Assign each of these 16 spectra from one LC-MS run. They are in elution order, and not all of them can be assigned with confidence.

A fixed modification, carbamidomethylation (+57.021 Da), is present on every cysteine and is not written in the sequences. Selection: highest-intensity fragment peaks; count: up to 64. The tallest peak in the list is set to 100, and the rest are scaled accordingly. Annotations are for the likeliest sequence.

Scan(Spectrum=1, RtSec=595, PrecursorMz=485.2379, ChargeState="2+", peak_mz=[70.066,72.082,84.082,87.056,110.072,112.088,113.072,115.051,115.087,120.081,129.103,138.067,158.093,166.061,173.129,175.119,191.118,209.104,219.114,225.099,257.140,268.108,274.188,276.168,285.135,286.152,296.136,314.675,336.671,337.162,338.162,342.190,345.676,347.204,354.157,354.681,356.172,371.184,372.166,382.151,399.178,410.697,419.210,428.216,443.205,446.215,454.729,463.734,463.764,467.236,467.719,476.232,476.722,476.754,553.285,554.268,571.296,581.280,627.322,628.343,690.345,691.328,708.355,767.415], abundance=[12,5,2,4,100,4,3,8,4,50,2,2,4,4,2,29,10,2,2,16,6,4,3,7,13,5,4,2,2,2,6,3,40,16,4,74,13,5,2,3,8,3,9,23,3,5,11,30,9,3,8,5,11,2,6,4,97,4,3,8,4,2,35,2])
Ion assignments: 87.056 is a1, 110.072 is imm(H), 112.088 is imm(R-NH3), 115.051 is b1, 120.081 is imm(F), 158.093 is y1-NH3, 175.119 is y1, 209.104 is internal HA, 225.099 is internal HS, 257.140 is internal FH-CO, 276.168 is y2, 285.135 is internal FH, 286.152 is y5++, 296.136 is internal SHA, 345.676 is y6-H2O++, 347.204 is y3, 354.157 is internal FHS-H2O, 354.681 is y6++, 371.184 is a3, 372.166 is internal FHS, 399.178 is b3, 419.210 is y7-H2O++, 428.216 is y7++, 467.236 is y4-NH3, 476.232 is precursor-H2O++, 476.722 is precursor-NH3++, 553.285 is y5-H2O, 554.268 is y5-NH3, 571.296 is y5, 690.345 is y6-H2O, 691.328 is y6-NH3, 708.355 is y6
Proposed peptide: [+43.0058]-AFHSHATR
Assignment confidence: very likely
PTMs: carbamylation on the N-terminus
Calculated monoisotopic mass: 968.4577 Da
Mass error: +3.7 ppm
Explained intensity: 77%

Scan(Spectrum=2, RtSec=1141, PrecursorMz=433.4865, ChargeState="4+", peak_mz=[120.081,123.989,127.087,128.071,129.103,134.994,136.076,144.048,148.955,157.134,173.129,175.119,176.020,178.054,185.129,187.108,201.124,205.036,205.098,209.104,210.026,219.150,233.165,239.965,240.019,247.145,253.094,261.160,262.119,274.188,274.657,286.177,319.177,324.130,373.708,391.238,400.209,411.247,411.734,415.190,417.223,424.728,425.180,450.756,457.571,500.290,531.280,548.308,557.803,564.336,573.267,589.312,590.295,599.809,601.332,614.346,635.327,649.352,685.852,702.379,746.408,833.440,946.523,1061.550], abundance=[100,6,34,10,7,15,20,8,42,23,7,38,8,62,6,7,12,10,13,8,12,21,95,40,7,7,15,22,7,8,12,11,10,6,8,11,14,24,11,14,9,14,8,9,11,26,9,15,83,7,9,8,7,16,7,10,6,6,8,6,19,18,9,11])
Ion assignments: 120.081 is imm(F), 173.129 is internal VT-CO, 175.119 is y1, 201.124 is internal VT, 209.104 is internal AH, 219.150 is internal FV-CO, 233.165 is a2, 247.145 is internal FV, 253.094 is internal HD, 261.160 is b2, 274.188 is y2, 274.657 is y4++, 324.130 is internal AHD, 373.708 is y6++, 400.209 is y10+++, 411.247 is y3, 417.223 is y7++, 425.180 is internal TAHD, 457.571 is y12+++, 531.280 is y9++, 548.308 is y4, 599.809 is y10++, 635.327 is y11++, 649.352 is y5, 685.852 is y12++, 746.408 is y6, 833.440 is y7, 946.523 is y8, 1061.550 is y9
Proposed peptide: LFVTAHDISPTHHVR with an M+1 precursor
Assignment confidence: near certain
PTMs: none
Calculated monoisotopic mass: 1728.9060 Da
Explained intensity: 48%

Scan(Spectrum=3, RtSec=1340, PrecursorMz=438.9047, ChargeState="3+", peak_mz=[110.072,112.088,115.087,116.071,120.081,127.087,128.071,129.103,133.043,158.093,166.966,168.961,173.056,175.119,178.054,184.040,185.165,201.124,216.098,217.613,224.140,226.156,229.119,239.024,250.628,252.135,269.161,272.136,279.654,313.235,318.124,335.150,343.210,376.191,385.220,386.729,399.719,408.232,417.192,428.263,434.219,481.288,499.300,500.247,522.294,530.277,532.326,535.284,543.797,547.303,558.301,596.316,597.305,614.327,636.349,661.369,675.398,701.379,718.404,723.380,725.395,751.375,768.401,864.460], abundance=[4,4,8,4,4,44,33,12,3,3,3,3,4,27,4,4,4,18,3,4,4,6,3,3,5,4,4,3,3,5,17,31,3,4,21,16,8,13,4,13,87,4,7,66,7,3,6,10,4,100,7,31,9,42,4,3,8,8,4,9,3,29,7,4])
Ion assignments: 112.088 is imm(R-NH3), 133.043 is imm(C(cam)), 158.093 is y1-NH3, 175.119 is y1, 201.124 is a2, 217.613 is y3++, 229.119 is b2, 250.628 is b4++, 269.161 is internal PK[+43.0058], 272.136 is internal RD, 318.124 is y2-NH3, 335.150 is y2, 376.191 is b6-NH3++, 385.220 is b3, 399.719 is y6-NH3++, 408.232 is y6++, 417.192 is y3-NH3, 434.219 is y3, 500.247 is b4, 530.277 is y4-NH3, 535.284 is y8-NH3++, 543.797 is y8++, 547.303 is y4, 597.305 is b5, 701.379 is y5-NH3, 718.404 is y5, 751.375 is b6-NH3, 768.401 is b6, 864.460 is b7-NH3
Proposed peptide: DLRDPK[+43.0058]IVCR
Assignment confidence: very likely
PTMs: carbamylation on K6
Calculated monoisotopic mass: 1313.6874 Da
Mass error: +3.7 ppm
Explained intensity: 61%

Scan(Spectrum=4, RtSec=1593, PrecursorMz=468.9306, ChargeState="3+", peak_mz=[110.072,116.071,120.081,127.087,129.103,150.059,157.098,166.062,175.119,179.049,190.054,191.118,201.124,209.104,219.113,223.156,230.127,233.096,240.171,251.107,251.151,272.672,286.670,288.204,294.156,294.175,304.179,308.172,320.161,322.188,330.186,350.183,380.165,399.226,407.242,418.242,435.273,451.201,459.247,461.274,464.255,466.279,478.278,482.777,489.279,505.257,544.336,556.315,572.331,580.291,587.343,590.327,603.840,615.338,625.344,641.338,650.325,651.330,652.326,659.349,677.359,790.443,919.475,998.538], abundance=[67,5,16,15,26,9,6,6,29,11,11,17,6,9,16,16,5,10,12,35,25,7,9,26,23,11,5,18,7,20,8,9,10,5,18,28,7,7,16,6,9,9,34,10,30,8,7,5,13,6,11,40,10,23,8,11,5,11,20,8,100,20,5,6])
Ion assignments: 110.072 is imm(H), 129.103 is a1, 157.098 is b1, 175.119 is y1, 201.124 is internal IS, 209.104 is internal AH, 223.156 is internal HL-CO, 251.151 is internal HL, 294.156 is b2, 308.172 is b5++, 322.188 is internal HLA, 399.226 is b7-H2O++, 407.242 is b3, 418.242 is y4, 435.273 is internal LAHI, 459.247 is internal HLAH, 464.255 is y9++, 478.278 is b4, 489.279 is y5, 556.315 is y11++, 587.343 is a5, 590.327 is y6, 615.338 is b5, 659.349 is y7-H2O, 677.359 is y7, 790.443 is y8, 998.538 is y10
Proposed peptide: [+43.0058]-LHLAHISTAGSVR
Assignment confidence: very likely
PTMs: carbamylation on the N-terminus
Calculated monoisotopic mass: 1403.7633 Da
Mass error: +4.7 ppm
Explained intensity: 60%

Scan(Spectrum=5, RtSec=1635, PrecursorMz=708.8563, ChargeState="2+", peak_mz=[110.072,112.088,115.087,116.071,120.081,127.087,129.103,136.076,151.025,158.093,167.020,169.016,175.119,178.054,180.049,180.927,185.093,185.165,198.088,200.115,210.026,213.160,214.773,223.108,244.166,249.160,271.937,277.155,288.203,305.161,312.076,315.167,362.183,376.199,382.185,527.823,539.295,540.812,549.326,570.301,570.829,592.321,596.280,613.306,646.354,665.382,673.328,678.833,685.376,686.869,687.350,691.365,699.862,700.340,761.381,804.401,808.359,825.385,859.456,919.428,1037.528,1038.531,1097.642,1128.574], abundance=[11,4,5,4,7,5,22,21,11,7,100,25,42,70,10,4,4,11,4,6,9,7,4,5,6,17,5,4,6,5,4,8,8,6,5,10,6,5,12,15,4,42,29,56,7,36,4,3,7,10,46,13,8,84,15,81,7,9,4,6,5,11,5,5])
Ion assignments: 112.088 is imm(R-NH3), 120.081 is imm(F), 158.093 is y1-NH3, 175.119 is y1, 200.115 is b1, 305.161 is y2-NH3, 376.199 is y3-NH3, 382.185 is b4-NH3, 592.321 is y6, 596.280 is b6-NH3, 613.306 is b6, 700.340 is precursor-NH3++, 804.401 is y8, 808.359 is b8-NH3, 825.385 is b8, 919.428 is y9
Proposed peptide: [+43.0058]-RAAGVDPDGAAAFR
Assignment confidence: toss-up

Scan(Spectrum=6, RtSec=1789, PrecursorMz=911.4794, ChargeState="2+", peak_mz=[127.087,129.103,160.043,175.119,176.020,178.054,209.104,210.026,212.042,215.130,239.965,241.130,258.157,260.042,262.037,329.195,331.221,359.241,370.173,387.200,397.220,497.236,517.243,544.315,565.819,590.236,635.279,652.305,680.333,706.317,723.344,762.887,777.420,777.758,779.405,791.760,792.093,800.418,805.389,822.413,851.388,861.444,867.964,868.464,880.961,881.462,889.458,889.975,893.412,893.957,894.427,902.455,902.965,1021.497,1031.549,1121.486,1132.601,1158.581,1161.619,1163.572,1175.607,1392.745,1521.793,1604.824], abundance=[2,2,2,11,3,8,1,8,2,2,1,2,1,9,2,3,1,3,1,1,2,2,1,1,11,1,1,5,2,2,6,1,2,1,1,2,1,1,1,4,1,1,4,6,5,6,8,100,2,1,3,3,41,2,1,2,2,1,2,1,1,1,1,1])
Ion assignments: 175.119 is y1, 241.130 is b2-NH3, 258.157 is b2, 359.241 is y3, 370.173 is b3-NH3, 387.200 is b3, 517.243 is b4-NH3, 902.965 is precursor-NH3++, 1021.497 is b9, 1158.581 is y11-NH3, 1163.572 is b11, 1175.607 is y11
Proposed peptide: TREFITGSEAAK[+43.0058]EAIR
Assignment confidence: toss-up

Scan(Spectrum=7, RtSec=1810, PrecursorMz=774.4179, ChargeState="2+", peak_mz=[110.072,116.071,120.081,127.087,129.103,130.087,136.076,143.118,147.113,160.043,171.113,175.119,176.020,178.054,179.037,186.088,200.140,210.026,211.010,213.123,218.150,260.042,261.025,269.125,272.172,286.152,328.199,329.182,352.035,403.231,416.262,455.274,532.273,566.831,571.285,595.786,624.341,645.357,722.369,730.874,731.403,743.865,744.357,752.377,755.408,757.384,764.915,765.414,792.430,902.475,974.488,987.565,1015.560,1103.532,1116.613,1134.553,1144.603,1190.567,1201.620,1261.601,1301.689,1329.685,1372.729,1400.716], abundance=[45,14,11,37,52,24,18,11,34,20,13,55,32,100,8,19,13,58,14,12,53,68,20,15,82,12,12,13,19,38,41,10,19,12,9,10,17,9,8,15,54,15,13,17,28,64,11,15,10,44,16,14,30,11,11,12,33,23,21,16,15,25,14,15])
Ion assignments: 120.081 is imm(F), 129.103 is y1-H2O, 130.087 is y1-NH3, 143.118 is a2, 147.113 is y1, 171.113 is b2, 200.140 is y2-H2O, 218.150 is y2, 328.199 is y3-H2O, 329.182 is y3-NH3, 403.231 is y4, 532.273 is y5, 566.831 is y10++, 571.285 is b5, 624.341 is y11++, 645.357 is y6, 755.408 is b7, 764.915 is precursor-H2O++, 765.414 is precursor-H2O++ iso1, 792.430 is y7, 902.475 is b8, 987.565 is a9, 1015.560 is b9, 1116.613 is a10, 1144.603 is b10, 1201.620 is b11, 1301.689 is a12, 1329.685 is b12, 1372.729 is a13, 1400.716 is b13
Proposed peptide: VAEDRLAFIEGQAK with an M+1 precursor
Assignment confidence: near certain
PTMs: none
Calculated monoisotopic mass: 1545.8151 Da
Explained intensity: 39%

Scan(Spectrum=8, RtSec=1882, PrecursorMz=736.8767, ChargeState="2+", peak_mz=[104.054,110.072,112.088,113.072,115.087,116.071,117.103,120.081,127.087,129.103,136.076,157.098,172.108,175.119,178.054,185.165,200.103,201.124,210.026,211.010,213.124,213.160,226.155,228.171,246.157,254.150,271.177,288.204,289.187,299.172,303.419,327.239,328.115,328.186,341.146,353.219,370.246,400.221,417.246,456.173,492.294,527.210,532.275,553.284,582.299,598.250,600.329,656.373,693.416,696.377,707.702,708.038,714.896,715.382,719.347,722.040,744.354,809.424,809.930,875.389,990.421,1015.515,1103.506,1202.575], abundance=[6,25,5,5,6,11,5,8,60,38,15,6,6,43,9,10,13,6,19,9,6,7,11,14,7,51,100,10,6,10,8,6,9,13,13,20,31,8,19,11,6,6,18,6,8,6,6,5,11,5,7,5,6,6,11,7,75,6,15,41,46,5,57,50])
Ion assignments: 104.054 is imm(M), 129.103 is y1-H2O, 172.108 is internal QA-CO, 185.165 is internal VL-CO, 200.103 is internal QA, 201.124 is y2-NH3, 213.160 is internal VL, 254.150 is b2-NH3, 271.177 is b2, 289.187 is y3, 328.115 is internal PDD, 328.186 is internal VLD, 353.219 is b3-NH3, 370.246 is b3, 400.221 is y4-NH3, 417.246 is y4, 456.173 is internal PDDQ, 527.210 is internal PDDQA, 532.275 is y5, 598.250 is internal PDDQAA, 744.354 is y7, 809.424 is b7-NH3, 875.389 is y8, 990.421 is y9, 1103.506 is y10, 1202.575 is y11
Proposed peptide: VK[+43.0058]VLDMPDDQAAK
Assignment confidence: very likely
PTMs: carbamylation on K2
Calculated monoisotopic mass: 1471.7341 Da
Mass error: +3.2 ppm
Explained intensity: 61%

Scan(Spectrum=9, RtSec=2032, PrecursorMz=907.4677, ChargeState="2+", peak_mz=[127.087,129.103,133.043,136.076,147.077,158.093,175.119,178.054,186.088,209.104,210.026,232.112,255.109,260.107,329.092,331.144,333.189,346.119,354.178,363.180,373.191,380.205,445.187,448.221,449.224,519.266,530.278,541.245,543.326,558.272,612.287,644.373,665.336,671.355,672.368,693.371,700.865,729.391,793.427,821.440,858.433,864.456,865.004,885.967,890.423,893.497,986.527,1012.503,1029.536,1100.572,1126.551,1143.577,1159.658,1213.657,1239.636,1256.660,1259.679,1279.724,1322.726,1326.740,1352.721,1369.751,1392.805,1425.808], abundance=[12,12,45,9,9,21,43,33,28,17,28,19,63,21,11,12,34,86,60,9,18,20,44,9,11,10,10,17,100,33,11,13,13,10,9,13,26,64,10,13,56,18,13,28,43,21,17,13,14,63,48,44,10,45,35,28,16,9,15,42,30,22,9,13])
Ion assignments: 133.043 is imm(C(cam)), 158.093 is a2, 175.119 is y1, 186.088 is b2, 232.112 is internal CV-CO, 260.107 is internal CV, 329.092 is b3-NH3, 331.144 is internal ACV, 333.189 is y3, 346.119 is b3, 373.191 is internal CVL, 445.187 is b4, 530.278 is a5, 541.245 is b5-NH3, 543.326 is y5, 558.272 is b5, 671.355 is b6, 672.368 is y6, 729.391 is y7, 858.433 is y8, 1012.503 is y9-NH3, 1029.536 is y9, 1126.551 is y10-NH3, 1143.577 is y10, 1239.636 is y11-NH3, 1256.660 is y11, 1352.721 is y12-NH3, 1369.751 is y12
Proposed peptide: NACVLINK[+43.0058]EGEPIGTR
Assignment confidence: very likely
PTMs: carbamylation on K8
Calculated monoisotopic mass: 1812.9152 Da
Mass error: +3.1 ppm
Explained intensity: 55%

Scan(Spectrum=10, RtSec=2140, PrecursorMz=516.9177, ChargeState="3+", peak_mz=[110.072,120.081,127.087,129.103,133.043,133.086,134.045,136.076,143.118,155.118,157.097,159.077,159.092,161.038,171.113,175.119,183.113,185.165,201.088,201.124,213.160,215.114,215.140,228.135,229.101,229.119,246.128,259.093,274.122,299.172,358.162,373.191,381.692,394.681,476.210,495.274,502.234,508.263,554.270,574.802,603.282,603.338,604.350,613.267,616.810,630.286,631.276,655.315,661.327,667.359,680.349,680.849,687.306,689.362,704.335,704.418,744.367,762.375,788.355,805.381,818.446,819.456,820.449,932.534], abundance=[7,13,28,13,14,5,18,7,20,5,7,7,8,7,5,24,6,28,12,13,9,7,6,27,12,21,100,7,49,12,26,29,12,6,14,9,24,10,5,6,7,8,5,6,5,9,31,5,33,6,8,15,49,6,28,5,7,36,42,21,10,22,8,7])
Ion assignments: 133.043 is a1, 134.045 is y1, 159.077 is internal TG, 185.165 is internal IV-CO, 201.124 is internal VE-CO, 213.160 is internal IV, 215.140 is internal IT, 229.119 is internal VE, 246.128 is a2, 259.093 is internal EE, 274.122 is b2, 358.162 is internal VEE, 373.191 is b3, 394.681 is y7-NH3++, 476.210 is y4, 502.234 is b4, 603.282 is a5, 613.267 is b5-H2O, 630.286 is y5-NH3, 631.276 is b5, 687.306 is y6-NH3, 704.335 is y6, 744.367 is b6, 788.355 is y7-NH3, 805.381 is y7
Proposed peptide: CIVEEITGK[+43.0058]RDAD
Assignment confidence: very likely
PTMs: carbamylation on K9
Calculated monoisotopic mass: 1547.7250 Da
Mass error: +4.1 ppm
Explained intensity: 56%

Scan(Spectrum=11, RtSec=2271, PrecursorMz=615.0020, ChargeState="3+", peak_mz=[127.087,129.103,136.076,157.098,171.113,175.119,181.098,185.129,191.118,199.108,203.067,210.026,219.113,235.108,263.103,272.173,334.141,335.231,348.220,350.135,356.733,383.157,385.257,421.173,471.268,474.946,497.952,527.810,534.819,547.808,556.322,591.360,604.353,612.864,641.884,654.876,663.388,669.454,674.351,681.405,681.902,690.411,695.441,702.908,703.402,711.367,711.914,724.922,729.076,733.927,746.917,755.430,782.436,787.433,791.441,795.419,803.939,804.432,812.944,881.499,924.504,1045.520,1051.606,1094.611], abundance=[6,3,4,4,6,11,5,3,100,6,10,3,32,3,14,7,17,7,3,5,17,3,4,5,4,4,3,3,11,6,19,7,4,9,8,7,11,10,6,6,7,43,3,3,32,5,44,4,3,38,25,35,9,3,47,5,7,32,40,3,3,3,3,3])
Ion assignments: 171.113 is internal LG, 175.119 is y1, 181.098 is internal PT-H2O, 191.118 is a2, 199.108 is internal PT, 203.067 is internal DS, 219.113 is b2, 235.108 is internal FD-CO, 263.103 is internal FD, 272.173 is y2, 334.141 is b3, 348.220 is y5-NH3++, 350.135 is internal FDS, 356.733 is y5++, 385.257 is y3, 421.173 is b4, 471.268 is y8++, 527.810 is y9++, 547.808 is y10-NH3++, 556.322 is y10++, 604.353 is y11-NH3++, 612.864 is y11++, 654.876 is y12-NH3++, 663.388 is y12++, 702.908 is y13-H2O++, 703.402 is y13-NH3++, 711.914 is y13++, 746.917 is y14-NH3++, 755.430 is y14++, 803.939 is y15-H2O++, 804.432 is y15-NH3++, 812.944 is y15++, 924.504 is y8-NH3, 1094.611 is y10-NH3
Proposed peptide: AFDSPTLGLGGDK[+43.0058]RLPR
Assignment confidence: likely

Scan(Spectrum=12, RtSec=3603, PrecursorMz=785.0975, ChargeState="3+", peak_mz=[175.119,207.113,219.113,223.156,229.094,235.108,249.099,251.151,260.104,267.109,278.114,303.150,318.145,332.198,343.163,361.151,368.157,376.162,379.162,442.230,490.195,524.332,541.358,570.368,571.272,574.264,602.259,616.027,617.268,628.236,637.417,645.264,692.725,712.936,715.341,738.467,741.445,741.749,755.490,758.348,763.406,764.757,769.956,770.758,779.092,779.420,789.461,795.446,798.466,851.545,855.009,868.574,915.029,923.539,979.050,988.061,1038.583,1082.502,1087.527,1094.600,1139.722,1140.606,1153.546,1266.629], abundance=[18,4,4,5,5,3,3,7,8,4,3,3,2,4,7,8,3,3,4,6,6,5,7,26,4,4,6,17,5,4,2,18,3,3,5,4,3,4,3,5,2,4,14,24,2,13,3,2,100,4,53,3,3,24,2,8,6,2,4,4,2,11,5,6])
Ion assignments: 175.119 is y1, 223.156 is internal HL-CO, 229.094 is internal GGGG, 249.099 is internal EH-H2O, 251.151 is internal HL, 260.104 is b2-H2O, 267.109 is internal EH, 278.114 is b2, 343.163 is internal GGLD, 361.151 is b3-H2O, 368.157 is internal TEH, 379.162 is b3, 490.195 is b4-H2O, 524.332 is y4-NH3, 541.358 is y4, 570.368 is y10++, 617.268 is a5, 637.417 is y5-NH3, 645.264 is b5, 692.725 is y20+++, 712.936 is y13++, 738.467 is y6-NH3, 741.445 is y14++, 741.749 is y21+++, 755.490 is y6, 758.348 is b6, 769.956 is y15++, 779.092 is precursor-H2O+++, 779.420 is precursor-NH3+++, 789.461 is y16-H2O++, 798.466 is y16++, 851.545 is y7-NH3, 855.009 is y17++, 868.574 is y7, 915.029 is y18-NH3++, 923.539 is y18++, 979.050 is y19-H2O++, 988.061 is y19++, 1038.583 is y20++, 1139.722 is y10
Proposed peptide: [+43.0058]-SFTEHLGGGGLDASLLTLPLRR
Assignment confidence: very likely
PTMs: carbamylation on the N-terminus
Calculated monoisotopic mass: 2352.2550 Da
Mass error: +6.7 ppm
Explained intensity: 75%

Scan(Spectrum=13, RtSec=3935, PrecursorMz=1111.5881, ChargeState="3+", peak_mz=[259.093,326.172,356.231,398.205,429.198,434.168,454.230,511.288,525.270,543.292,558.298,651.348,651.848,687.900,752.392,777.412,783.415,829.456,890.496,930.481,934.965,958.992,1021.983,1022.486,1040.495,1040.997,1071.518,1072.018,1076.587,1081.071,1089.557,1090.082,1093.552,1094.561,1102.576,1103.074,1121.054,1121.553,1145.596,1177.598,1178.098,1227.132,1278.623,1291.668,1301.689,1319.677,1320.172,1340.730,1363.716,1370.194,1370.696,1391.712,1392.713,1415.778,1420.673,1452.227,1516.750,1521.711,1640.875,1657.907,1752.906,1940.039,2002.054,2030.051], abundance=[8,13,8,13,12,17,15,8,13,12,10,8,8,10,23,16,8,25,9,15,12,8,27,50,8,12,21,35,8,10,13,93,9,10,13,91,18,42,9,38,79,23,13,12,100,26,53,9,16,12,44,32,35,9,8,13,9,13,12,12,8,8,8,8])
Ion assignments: 558.298 is b6, 651.348 is y12++, 651.848 is y12++ iso1, 777.412 is y7, 783.415 is b9, 890.496 is y8, 930.481 is b10, 1076.587 is y9, 1093.552 is b11, 1094.561 is b11 iso1, 1278.623 is b13, 1301.689 is y12, 1363.716 is a14, 1391.712 is b14, 1392.713 is b14 iso1
Proposed peptide: RGVTGSPGAFYGQLPLDQAIPGAWISTTLAER with an M+3 precursor
Assignment confidence: very likely
PTMs: none
Calculated monoisotopic mass: 3328.7204 Da
Explained intensity: 22%

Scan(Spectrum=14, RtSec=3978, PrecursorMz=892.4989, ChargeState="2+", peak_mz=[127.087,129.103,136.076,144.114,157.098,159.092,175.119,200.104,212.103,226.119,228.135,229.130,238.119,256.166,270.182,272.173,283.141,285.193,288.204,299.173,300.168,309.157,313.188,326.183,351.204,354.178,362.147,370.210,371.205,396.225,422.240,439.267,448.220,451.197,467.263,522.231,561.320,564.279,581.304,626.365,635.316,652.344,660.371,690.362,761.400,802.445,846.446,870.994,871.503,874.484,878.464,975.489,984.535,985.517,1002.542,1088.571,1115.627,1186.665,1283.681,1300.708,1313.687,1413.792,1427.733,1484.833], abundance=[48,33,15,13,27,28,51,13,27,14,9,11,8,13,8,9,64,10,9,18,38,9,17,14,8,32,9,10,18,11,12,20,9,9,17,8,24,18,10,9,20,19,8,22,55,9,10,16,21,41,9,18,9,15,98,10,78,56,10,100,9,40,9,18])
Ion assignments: 144.114 is a1, 175.119 is y1, 200.104 is internal GAA, 212.103 is b2-NH3, 228.135 is internal LN, 229.130 is b2, 256.166 is internal AAL, 272.173 is a3, 283.141 is b3-NH3, 288.204 is y2, 299.173 is internal ALN, 300.168 is b3, 313.188 is internal AIQ, 354.178 is b4-NH3, 370.210 is internal AALN, 371.205 is b4, 467.263 is b5-NH3, 561.320 is y4, 581.304 is b6-NH3, 652.344 is b7-NH3, 690.362 is y5, 761.400 is y6, 874.484 is y7, 984.535 is y8-H2O, 985.517 is y8-NH3, 1002.542 is y8, 1115.627 is y9, 1186.665 is y10, 1283.681 is y11-NH3, 1300.708 is y11, 1413.792 is y12, 1484.833 is y13
Proposed peptide: K[+43.0058]GAALNAIQIAECLIR
Assignment confidence: likely
Runners-up: [+43.0058]-KGAALNAIQIAECLIR (long shot)
These differ only in where the modification sits.

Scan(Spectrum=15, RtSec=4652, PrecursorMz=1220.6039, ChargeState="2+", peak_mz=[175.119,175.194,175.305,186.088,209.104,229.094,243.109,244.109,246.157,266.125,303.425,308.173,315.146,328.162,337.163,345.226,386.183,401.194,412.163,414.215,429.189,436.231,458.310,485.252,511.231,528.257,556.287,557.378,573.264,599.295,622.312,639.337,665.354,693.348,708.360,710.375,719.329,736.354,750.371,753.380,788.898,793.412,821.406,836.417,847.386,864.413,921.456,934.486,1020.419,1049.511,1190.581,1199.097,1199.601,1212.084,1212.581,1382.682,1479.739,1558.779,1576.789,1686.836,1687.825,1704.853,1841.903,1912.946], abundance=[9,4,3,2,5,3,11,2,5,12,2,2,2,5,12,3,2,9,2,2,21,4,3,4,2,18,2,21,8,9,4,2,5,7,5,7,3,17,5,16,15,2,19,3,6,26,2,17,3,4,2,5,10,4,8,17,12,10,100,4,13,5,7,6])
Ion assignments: 175.119 is y1, 186.088 is b2, 209.104 is internal AH, 243.109 is b3, 244.109 is internal GW, 266.125 is internal HQ, 308.173 is internal VAH, 315.146 is internal AGW, 337.163 is internal AHQ, 345.226 is y3, 401.194 is a4, 414.215 is internal AGWV, 429.189 is b4, 436.231 is internal VAHQ, 458.310 is y4, 528.257 is b5, 557.378 is y5, 599.295 is b6, 708.360 is a7, 736.354 is b7, 788.898 is y14++, 836.417 is a8, 847.386 is b8-NH3, 864.413 is b8, 921.456 is y16++, 934.486 is y8, 1049.511 is y9, 1212.084 is precursor-NH3++, 1212.581 is y10, 1382.682 is y12, 1479.739 is y13, 1558.779 is y14-H2O, 1576.789 is y14, 1686.836 is y15-H2O, 1687.825 is y15-NH3, 1704.853 is y15, 1841.903 is y16, 1912.946 is y17
Proposed peptide: [+43.0058]-AAGWVAHQPPGLYDMMDVLGIR
Assignment confidence: very likely
PTMs: carbamylation on the N-terminus
Calculated monoisotopic mass: 2439.1828 Da
Mass error: +4.3 ppm
Explained intensity: 76%

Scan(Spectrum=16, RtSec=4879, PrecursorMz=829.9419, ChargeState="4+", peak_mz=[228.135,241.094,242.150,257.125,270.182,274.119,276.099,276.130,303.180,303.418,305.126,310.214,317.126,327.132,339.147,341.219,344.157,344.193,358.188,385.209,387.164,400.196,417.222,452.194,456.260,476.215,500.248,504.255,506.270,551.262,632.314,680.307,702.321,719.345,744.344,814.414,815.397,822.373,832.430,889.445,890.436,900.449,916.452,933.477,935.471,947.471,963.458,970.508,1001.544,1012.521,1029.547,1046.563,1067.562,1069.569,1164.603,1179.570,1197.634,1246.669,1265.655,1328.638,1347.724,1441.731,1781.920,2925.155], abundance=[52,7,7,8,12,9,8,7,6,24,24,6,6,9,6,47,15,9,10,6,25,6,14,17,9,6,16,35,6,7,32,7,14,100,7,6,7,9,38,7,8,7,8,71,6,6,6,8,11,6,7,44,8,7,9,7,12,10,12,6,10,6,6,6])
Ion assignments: 228.135 is b2, 274.119 is internal SW, 303.180 is y2, 341.219 is b3, 400.196 is y3-NH3, 417.222 is y3, 504.255 is y4, 632.314 is y5, 702.321 is y6-NH3, 719.345 is y6, 814.414 is y7-H2O, 815.397 is y7-NH3, 832.430 is y7, 916.452 is y8-NH3, 933.477 is y8, 1046.563 is y9, 1067.562 is y27+++, 1197.634 is b10, 1246.669 is y11, 1347.724 is y12, 1781.920 is b15
Proposed peptide: NLILN[+0.9840]GTWRQPITSWWTSLLTLSQSNQR with an M+2 precursor
Assignment confidence: very likely
PTMs: deamidation on N5
Calculated monoisotopic mass: 3313.7208 Da
Explained intensity: 57%

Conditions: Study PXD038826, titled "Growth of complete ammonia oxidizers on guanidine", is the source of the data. Organism of origin: Candidatus Nitrospira inopinata. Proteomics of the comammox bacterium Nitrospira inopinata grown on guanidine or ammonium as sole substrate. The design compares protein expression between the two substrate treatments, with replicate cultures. The proteins underwent trypsin digestion. Instrument: Q Exactive HF, HCD.